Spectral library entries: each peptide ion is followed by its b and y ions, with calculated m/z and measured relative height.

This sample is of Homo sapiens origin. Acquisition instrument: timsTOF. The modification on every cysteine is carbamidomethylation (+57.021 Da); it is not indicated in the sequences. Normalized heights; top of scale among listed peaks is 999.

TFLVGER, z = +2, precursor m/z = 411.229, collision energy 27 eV
249.123 93 b2
361.183 391 y3
362.207 55 b3
460.251 583 y4
461.276 39 b4
573.336 999 y5
720.404 297 y6

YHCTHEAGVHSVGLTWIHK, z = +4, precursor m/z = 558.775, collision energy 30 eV
284.172 389 y2
301.130 490 b2
350.137 449 b5++
397.256 657 y3
414.658 510 b6++
450.177 523 b7++
461.160 241 b3
478.688 476 b8++
528.222 523 b9++
583.335 228 y4
596.751 617 b10++
640.267 603 b11++
667.372 791 y12++
684.383 456 y5
689.802 476 b12++
699.267 329 b5
718.312 999 b13++
774.854 476 b14++
797.467 255 y6
854.488 422 y7
953.557 503 y8
1040.589 369 y9
1055.436 422 b9

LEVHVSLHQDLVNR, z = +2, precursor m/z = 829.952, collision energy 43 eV
388.230 306 y3
479.261 963 b4
501.314 99 y4
578.330 999 b5
616.341 810 y5
665.362 702 b6
744.400 342 y6
778.446 333 b7
881.459 900 y7
994.543 468 y8
1081.575 333 y9
1180.643 333 y10
1416.771 270 y12

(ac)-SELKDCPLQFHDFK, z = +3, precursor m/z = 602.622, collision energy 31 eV
372.177 538 b3
388.168 507 b6++
409.208 114 y3
436.695 643 b7++
546.267 545 y4
615.298 620 b5
693.336 356 y5
699.330 348 b11++
717.845 719 y11++
756.843 659 b12++
774.387 394 y12++
775.329 431 b6
821.394 999 y6
838.909 575 y13++
985.466 379 b8
1031.531 522 y8
1306.589 166 y10

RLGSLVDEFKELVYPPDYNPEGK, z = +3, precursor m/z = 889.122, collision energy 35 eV
573.319 828 b10++
626.398 999 b6
637.841 755 b11++
694.383 658 b12++
743.917 861 b13++
825.448 658 b14++
870.468 650 b8
919.416 325 y8
1016.468 219 y9
1017.536 341 b9
1179.532 422 y10

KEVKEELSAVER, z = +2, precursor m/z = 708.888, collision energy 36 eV
304.162 791 y2
357.213 636 b3
403.230 376 y3
474.267 525 y4
485.308 389 b4
561.299 675 y5
614.351 999 b5
674.383 610 y6
743.393 156 b6
803.426 642 y7
856.477 201 b7
932.468 720 y8
1060.563 746 y9
1159.632 675 y10
1288.674 422 y11

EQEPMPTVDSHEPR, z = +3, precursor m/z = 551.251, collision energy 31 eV
258.108 349 b2
272.172 284 y2
370.670 491 y6++
401.214 370 y3
420.204 469 y7++
470.728 327 y8++
519.254 999 y9++
584.774 336 y10++
625.305 465 y5
633.301 448 y11++
697.822 418 y12++
740.332 426 y6
839.401 698 y7
940.448 469 y8
1037.501 349 y9

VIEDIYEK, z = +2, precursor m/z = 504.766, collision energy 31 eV
276.155 575 y2
342.202 999 b3
439.219 548 y3
552.303 503 y4
667.330 927 y5
796.372 457 y6

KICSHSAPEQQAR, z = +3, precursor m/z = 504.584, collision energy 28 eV
313.658 401 b5++
357.174 391 b6++
364.688 643 y6++
374.215 169 y3
489.249 159 b4
502.273 86 y4
505.740 274 b9++
512.252 474 y9++
626.308 366 b5
631.316 312 y5
635.783 251 y11++
692.325 216 y12++
713.340 280 b6
728.369 999 y6
784.377 29 b7
799.406 150 y7
886.438 267 y8

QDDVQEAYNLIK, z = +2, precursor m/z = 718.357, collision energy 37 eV
244.093 871 b2
359.120 852 b3
373.281 806 y3
458.188 367 b4
487.324 752 y4
586.247 568 b5
650.387 999 y5
721.424 632 y6
850.467 623 y7
978.525 82 y8
1192.621 596 y10
1289.601 477 b11

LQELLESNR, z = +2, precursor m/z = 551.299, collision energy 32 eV
371.193 999 b3
484.277 409 b4
505.237 692 y4
618.321 496 y5
731.405 440 y6
860.447 535 y7
988.506 236 y8

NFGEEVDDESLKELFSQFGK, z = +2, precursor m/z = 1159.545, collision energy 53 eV
351.203 757 y3
448.183 999 b4
566.293 921 y5
577.225 514 b5
676.294 912 b6
713.362 223 y6
826.446 340 y7
906.348 485 b8
955.488 417 y8
1083.583 301 y9
1196.667 485 y10
1235.506 175 b11
1283.699 320 y11
1605.728 689 b14